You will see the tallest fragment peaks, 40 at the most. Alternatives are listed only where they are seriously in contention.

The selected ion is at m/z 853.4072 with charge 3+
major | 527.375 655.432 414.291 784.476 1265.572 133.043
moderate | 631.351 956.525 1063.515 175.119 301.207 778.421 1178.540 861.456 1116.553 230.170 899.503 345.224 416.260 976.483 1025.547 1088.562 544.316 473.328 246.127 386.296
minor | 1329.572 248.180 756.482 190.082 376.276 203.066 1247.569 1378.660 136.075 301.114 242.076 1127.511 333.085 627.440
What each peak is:
- 175.119: y1 +R
- 345.224: y3 +GL
- 416.260: y4 +A
- 544.316: y5 +Q
- 631.351: y6 +S
- 778.421: y7 +F
- 1127.511: y10 +SDM(ox)
- 1329.572: y12 +SD
- 301.207: b1 +(tmt)-A
- 414.291: b2 +I
- 527.375: b3 +L
- 655.432: b4 +Q
- 784.476: b5 +E
- 899.503: b6 +N(deam)
- 956.525: b7 +G
- 1116.553: b8 +C(cam)
- 861.456: y8-64
- 976.483: y9-64
- 1063.515: y10-64
- 1178.540: y11-64
- 1265.572: y12-64
- 1378.660: y13-64
- 386.296: a2
- 627.440: a4
- 756.482: a5
- 1088.562: a8
- 203.066: internal SD
- 333.085: internal N(deam)GC(cam)
- 133.043: imm(C(cam))
- 230.170: tag ion
Leading candidate: (tmt)-AILQEN(deam)GC(cam)LSDSDM(ox)FSQAGLR [99%]
Modified residues: a TMT 6/10/11-plex tag on the N-terminus, deamidation on N6, carbamidomethylation on C8 and oxidation on M14; Formula: C103[13C]4H173N28[15N]O39S2; Theoretical neutral mass: 2557.1991 Da; Matched intensity: 89%; Neutral mass: 2557.200 Da; Stretches of unproven order: S10-D11, S12-M14, G19-L20

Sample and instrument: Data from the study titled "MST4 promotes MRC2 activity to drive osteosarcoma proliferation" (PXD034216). Derived from Homo sapiens. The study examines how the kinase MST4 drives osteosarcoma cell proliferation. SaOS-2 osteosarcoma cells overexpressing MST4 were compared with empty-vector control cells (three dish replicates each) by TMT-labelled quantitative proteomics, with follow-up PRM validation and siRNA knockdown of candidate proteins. Sample conditions: strain: SaOS-2; material: osteosarcoma cells; tmt mix: MST4 overexpression and empty vector control, three replicates each. Protease for the digest: trypsin. Instrument used: Orbitrap Fusion. Fragmentation used: HCD.